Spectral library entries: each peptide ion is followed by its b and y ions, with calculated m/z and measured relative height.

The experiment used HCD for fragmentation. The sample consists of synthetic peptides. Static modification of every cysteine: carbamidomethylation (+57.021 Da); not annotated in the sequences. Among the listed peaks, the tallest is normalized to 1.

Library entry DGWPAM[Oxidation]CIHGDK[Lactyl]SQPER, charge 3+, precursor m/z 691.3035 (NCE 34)
173.056 | 0.061 "b2"
175.119 | 0.534 "y1"
304.162 | 0.256 "y2"
359.135 | 0.149 "b3"
401.214 | 0.419 "y3"
529.273 | 0.078 "y4"
563.268 | 0.301 "y9++"
616.305 | 0.231 "y5"
816.421 | 0.422 "y6"
931.448 | 0.163 "y7"
988.469 | 1.000 "y8"
1125.528 | 0.864 "y9"
1238.612 | 0.164 "y10"

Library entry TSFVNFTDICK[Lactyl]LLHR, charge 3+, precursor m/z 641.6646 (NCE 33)
175.119 | 1.000 "y1"
189.087 | 0.836 "b2"
312.178 | 0.961 "y2"
336.155 | 0.328 "b3"
425.262 | 0.723 "y3"
538.346 | 0.665 "y4"
738.462 | 0.593 "y5"
749.866 | 0.318 "b12++"

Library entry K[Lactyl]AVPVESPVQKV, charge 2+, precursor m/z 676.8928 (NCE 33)
246.181 | 0.088 "y2"
272.160 | 0.679 "b2"
371.229 | 0.855 "b3"
374.240 | 0.044 "y3"
443.256 | 0.094 "y8++"
491.782 | 0.097 "y9++"
541.316 | 0.203 "y10++"
570.361 | 0.217 "y5"
657.393 | 0.155 "y6"
786.436 | 0.115 "y7"
885.504 | 0.067 "y8"
982.557 | 1.000 "y9"
1081.625 | 0.160 "y10"
1152.662 | 0.036 "y11"

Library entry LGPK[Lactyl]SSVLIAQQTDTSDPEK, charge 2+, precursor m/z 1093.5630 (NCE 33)
147.113 | 0.079 "y1"
268.166 | 0.036 "b3"
276.155 | 0.068 "y2"
373.208 | 0.872 "y3"
468.282 | 0.194 "b4"
488.235 | 0.161 "y4"
555.314 | 0.061 "b5"
575.267 | 0.131 "y5"
642.346 | 0.028 "b6"
676.315 | 0.270 "y6"
741.414 | 0.164 "b7"
791.342 | 0.139 "y7"
854.498 | 0.144 "b8"
892.389 | 0.223 "y8"
967.582 | 0.066 "b9"
1008.510 | 0.090 "y18++"
1020.448 | 0.158 "y9"
1038.619 | 0.024 "b10"
1148.507 | 0.141 "y10"
1219.544 | 1.000 "y11"
1332.628 | 0.498 "y12"
1445.712 | 0.488 "y13"
1544.780 | 0.114 "y14"
1631.812 | 0.159 "y15"
1718.844 | 0.195 "y16"

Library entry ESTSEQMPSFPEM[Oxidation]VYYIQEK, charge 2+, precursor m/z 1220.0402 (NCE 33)
147.113 | 0.235 "y1"
217.082 | 0.477 "b2"
276.155 | 0.226 "y2"
318.130 | 0.278 "b3"
404.214 | 0.562 "y3"
517.298 | 0.682 "y4"
662.263 | 0.558 "b6"
680.361 | 0.903 "y5"
843.425 | 1.000 "y6"
1315.624 | 0.935 "y10"
1646.777 | 0.674 "y13"

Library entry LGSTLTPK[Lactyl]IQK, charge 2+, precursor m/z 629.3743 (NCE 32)
147.113 | 0.224 "y1"
171.113 | 0.416 "b2"
258.145 | 0.260 "b3"
275.171 | 0.100 "y2"
343.216 | 0.088 "y5++"
359.193 | 0.060 "b4"
388.255 | 0.212 "y3"
450.282 | 0.011 "y7++"
472.277 | 0.047 "b5"
556.322 | 0.023 "b10++"
588.372 | 0.021 "y4"
670.377 | 0.021 "b7"
685.424 | 1.000 "y5"
786.472 | 0.506 "y6"
870.493 | 0.013 "b8"
899.556 | 0.205 "y7"
1000.604 | 0.105 "y8"
1087.636 | 0.092 "y9"
1144.657 | 0.118 "y10"

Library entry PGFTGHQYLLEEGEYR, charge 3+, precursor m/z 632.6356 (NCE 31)
155.081 | 0.798 "b2"
169.595 | 0.008 "y2++"
175.119 | 0.221 "y1"
299.143 | 0.141 "b6++"
302.150 | 0.134 "b3"
338.182 | 0.566 "y2"
363.172 | 0.705 "b7++"
403.198 | 0.059 "b4"
444.704 | 0.811 "b8++"
448.211 | 0.038 "y7++"
467.225 | 0.075 "y3"
501.246 | 0.376 "b9++"
524.246 | 0.702 "y4"
557.788 | 0.047 "b10++"
586.285 | 0.033 "y9++"
597.278 | 0.460 "b6"
622.309 | 0.095 "b11++"
653.289 | 0.742 "y5"
686.830 | 0.022 "b12++"
718.844 | 0.088 "y11++"
725.337 | 0.263 "b7"
747.355 | 0.032 "y12++"
782.332 | 0.968 "y6"
797.878 | 0.076 "y13++"
861.394 | 0.036 "b15++"
871.413 | 0.099 "y14++"
888.400 | 0.321 "b8"
895.416 | 1.000 "y7"
899.923 | 0.290 "y15++"
1001.484 | 0.192 "b9"
1008.500 | 0.429 "y8"
1114.568 | 0.006 "b10"
1171.563 | 0.228 "y9"
1299.622 | 0.179 "y10"

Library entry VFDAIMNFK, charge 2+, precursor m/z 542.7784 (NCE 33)
147.113 | 0.243 "y1"
247.144 | 0.214 "b2"
294.181 | 0.232 "y2"
362.171 | 0.266 "b3"
408.224 | 0.431 "y3"
433.208 | 0.054 "b4"
539.265 | 0.544 "y4"
652.349 | 0.269 "y5"
723.386 | 0.396 "y6"
838.413 | 1.000 "y7"
985.481 | 0.403 "y8"

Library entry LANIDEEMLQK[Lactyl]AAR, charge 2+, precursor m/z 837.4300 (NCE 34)
175.119 | 0.255 "y1"
185.128 | 0.211 "b2"
246.156 | 0.072 "y2"
299.171 | 0.534 "b3"
317.193 | 0.138 "y3"
412.255 | 0.034 "b4"
517.309 | 0.175 "y4"
527.282 | 0.028 "b5"
645.368 | 0.192 "y5"
758.452 | 0.329 "y6"
889.492 | 0.374 "y7"
1018.535 | 0.403 "y8"
1029.492 | 0.029 "b9"
1147.578 | 0.387 "y9"
1262.604 | 1.000 "y10"
1375.689 | 0.204 "y11"
1489.732 | 0.062 "y12"

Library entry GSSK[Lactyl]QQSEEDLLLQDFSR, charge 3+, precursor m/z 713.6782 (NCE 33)
145.061 | 0.037 "b2"
175.119 | 0.118 "y1"
262.151 | 0.087 "y2"
326.656 | 0.018 "y5++"
383.198 | 0.046 "y6++"
409.219 | 0.322 "y3"
432.209 | 0.074 "b4"
524.246 | 0.361 "y4"
560.267 | 0.082 "b5"
574.739 | 0.019 "b10++"
652.305 | 0.757 "y5"
688.326 | 0.087 "b6"
765.389 | 1.000 "y6"
775.358 | 0.038 "b7"
878.473 | 0.464 "y7"
904.401 | 0.041 "b8"
991.557 | 0.077 "y8"
1033.443 | 0.032 "b9"
1106.584 | 0.080 "y9"
1148.470 | 0.281 "b10"
1235.627 | 0.048 "y10"
1261.554 | 0.083 "b11"

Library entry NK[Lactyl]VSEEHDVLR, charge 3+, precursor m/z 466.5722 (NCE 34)
175.119 | 0.583 "y1"
288.203 | 0.167 "y2"
315.166 | 0.464 "b2"
320.182 | 0.537 "y5++"
380.180 | 0.029 "b6++"
384.704 | 0.173 "y6++"
387.271 | 0.489 "y3"
414.235 | 0.085 "b3"
449.225 | 0.129 "y7++"
492.741 | 1.000 "y8++"
502.298 | 0.636 "y4"
506.223 | 0.075 "b8++"
542.275 | 0.274 "y9++"
639.357 | 0.554 "y5"
768.400 | 0.448 "y6"
897.442 | 0.225 "y7"
984.474 | 0.402 "y8"
1083.543 | 0.054 "y9"

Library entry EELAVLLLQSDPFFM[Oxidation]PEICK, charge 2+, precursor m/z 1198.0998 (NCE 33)
147.113 | 0.310 "y1"
259.092 | 0.702 "b2"
372.177 | 0.604 "b3"
443.214 | 0.780 "b4"
542.282 | 1.000 "b5"
655.366 | 0.635 "b6"
768.450 | 0.332 "b7"

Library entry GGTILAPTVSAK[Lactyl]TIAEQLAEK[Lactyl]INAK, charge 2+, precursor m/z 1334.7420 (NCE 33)
147.113 | 0.171 "y1"
216.098 | 0.429 "b3"
218.150 | 0.206 "y2"
329.182 | 0.728 "b4"
332.193 | 0.530 "y3"
442.266 | 0.349 "b5"
445.277 | 0.481 "y4"
513.303 | 0.201 "b6"
645.393 | 0.423 "y5"
774.436 | 0.466 "y6"
845.473 | 0.523 "y7"
958.557 | 0.333 "y8"
1086.615 | 0.347 "y9"
1215.658 | 0.401 "y10"
1286.695 | 1.000 "y11"
1399.779 | 0.223 "y12"
1500.827 | 0.467 "y13"
1700.943 | 0.333 "y14"
1859.012 | 0.302 "y16"